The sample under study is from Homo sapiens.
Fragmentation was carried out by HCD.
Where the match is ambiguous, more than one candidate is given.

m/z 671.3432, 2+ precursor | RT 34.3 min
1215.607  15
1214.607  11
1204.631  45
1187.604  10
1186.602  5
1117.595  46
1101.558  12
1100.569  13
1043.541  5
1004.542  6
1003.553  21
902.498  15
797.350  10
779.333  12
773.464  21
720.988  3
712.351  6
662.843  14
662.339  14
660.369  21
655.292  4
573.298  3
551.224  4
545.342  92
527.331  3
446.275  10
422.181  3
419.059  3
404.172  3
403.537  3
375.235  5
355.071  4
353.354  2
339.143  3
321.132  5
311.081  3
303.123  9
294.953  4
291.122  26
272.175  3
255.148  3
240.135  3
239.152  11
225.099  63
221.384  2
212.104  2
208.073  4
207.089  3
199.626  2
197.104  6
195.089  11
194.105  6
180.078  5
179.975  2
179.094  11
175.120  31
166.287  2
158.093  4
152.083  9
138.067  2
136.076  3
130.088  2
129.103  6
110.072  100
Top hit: HSNTEIDVASLR
Probability correct: 0.99
Alternatives: none in contention
Formula: C55H92N18O21; Calculated monoisotopic mass: 1340.6684 Da; Matched intensity: 73%; Bond coverage: 10 of 11; Taxon: Homo sapiens; Observed mass: 1340.672 Da
Peaks accounted for:
1215.607  15 [unknown]
1214.607  11 [unknown]
1204.631  45 [y11]
1187.604  10 [y11-NH3]
1186.602  5 [y11-H2O]
1117.595  46 [y10]
1101.558  12 [unknown]
1100.569  13 [y10-NH3]
1043.541  5 [unknown]
1004.542  6 [unknown]
1003.553  21 [y9]
902.498  15 [y8]
797.350  10 [b7]
779.333  12 [b7-H2O]
773.464  21 [y7]
720.988  3 [unknown]
712.351  6 [unknown]
662.843  14 [p-H2O^2+ 13C]
662.339  14 [p-H2O^2+]
660.369  21 [y6]
655.292  4 [unknown]
573.298  3 [unknown]
551.224  4 [b5-H2O]
545.342  92 [y5]
527.331  3 [y5-H2O]
446.275  10 [y4]
422.181  3 [b4-H2O]
419.059  3 [unknown]
404.172  3 [unknown]
403.537  3 [unknown]
375.235  5 [y3]
355.071  4 [unknown]
353.354  2 [unknown]
339.143  3 [b3]
321.132  5 [b3-H2O]
311.081  3 [unknown]
303.123  9 [unknown]
294.953  4 [unknown]
291.122  26 [unknown]
272.175  3 [unknown]
255.148  3 [unknown]
240.135  3 [unknown]
239.152  11 [unknown]
225.099  63 [b2]
221.384  2 [unknown]
212.104  2 [unknown]
208.073  4 [unknown]
207.089  3 [b2-H2O]
199.626  2 [unknown]
197.104  6 [a2]
195.089  11 [unknown]
194.105  6 [unknown]
180.078  5 [unknown]
179.975  2 [unknown]
179.094  11 [unknown]
175.120  31 [y1]
166.287  2 [unknown]
158.093  4 [y1-NH3]
152.083  9 [unknown]
138.067  2 [unknown]
136.076  3 [unknown]
130.088  2 [unknown]
129.103  6 [unknown]
110.072  100 [imm(H)]